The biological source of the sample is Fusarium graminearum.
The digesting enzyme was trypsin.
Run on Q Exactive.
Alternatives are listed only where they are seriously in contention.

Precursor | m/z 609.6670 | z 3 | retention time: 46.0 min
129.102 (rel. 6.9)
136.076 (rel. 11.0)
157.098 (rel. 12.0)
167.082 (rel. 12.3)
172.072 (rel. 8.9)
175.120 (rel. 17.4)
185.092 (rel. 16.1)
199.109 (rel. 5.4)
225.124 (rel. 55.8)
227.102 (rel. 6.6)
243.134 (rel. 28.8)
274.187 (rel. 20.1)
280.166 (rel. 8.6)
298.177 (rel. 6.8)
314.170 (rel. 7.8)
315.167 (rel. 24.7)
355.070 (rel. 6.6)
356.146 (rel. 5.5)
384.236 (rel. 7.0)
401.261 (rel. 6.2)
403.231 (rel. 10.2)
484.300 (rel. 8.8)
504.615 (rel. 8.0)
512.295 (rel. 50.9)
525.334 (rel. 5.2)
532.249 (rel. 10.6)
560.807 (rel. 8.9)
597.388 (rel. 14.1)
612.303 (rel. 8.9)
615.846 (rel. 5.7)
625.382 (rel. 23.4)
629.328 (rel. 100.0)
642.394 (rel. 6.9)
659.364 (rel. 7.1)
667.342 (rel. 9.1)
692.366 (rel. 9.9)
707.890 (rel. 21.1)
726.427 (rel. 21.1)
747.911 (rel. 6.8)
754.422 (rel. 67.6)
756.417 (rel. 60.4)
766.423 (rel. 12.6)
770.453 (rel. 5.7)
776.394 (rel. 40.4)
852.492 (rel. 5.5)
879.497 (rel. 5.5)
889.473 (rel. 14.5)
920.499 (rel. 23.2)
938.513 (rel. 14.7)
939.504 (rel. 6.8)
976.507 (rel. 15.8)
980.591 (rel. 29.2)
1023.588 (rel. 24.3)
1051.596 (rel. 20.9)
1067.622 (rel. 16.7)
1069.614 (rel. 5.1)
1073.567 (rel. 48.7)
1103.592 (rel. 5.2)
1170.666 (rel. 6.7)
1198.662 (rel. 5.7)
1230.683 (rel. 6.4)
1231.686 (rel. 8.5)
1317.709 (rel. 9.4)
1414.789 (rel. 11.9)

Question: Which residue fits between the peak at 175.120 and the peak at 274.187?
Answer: The gap is 99.067, which matches valine (V), residue mass 99.068.

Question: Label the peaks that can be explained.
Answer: y1 +R at 175.120, y2 +V at 274.187, y3 +E at 403.231, y5 +PE at 629.328, y5++ at 315.167, y6 +F at 776.394, y7 +L at 889.473, y8 +S at 976.507, y9 +P at 1073.567, b3 +RLN at 384.236, b4 +Q at 512.295, b5 +I at 625.382, b6 +E at 754.422, b8 +PS at 938.513, b9 +L at 1051.596, b10 +F at 1198.662, y5-NH3 at 612.303, b8-H2O at 920.499, a4 at 484.300, a5 at 597.388, a6 at 726.427, a10 at 1170.666, PS-CO internal at 157.098, PS-H2O internal at 167.082, PS internal at 185.092, EP-CO internal at 199.109, IE-H2O internal at 225.124, EP internal at 227.102, IE internal at 243.134, PSL-H2O internal at 280.166, PSL internal at 298.177, PEE internal at 356.146

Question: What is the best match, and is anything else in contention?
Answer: RLNQIEPSLFPEEVR (confidence 90%)

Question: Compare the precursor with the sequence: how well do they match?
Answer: The error is +5.8 ppm, given a calculated m/z of 609.6635.

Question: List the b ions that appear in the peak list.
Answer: b3, b4, b5, b6, b8, b9 and b10.

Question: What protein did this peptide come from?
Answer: Small ribosomal subunit protein uS9m (FUG_LOCUS421354, A0A4E9EDW8, Gibberella zeae), residues 149 to 163.

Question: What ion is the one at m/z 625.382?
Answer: At m/z 625.382 the ion is b5, which denotes the first 5 residues (RLNQI), charge 1+.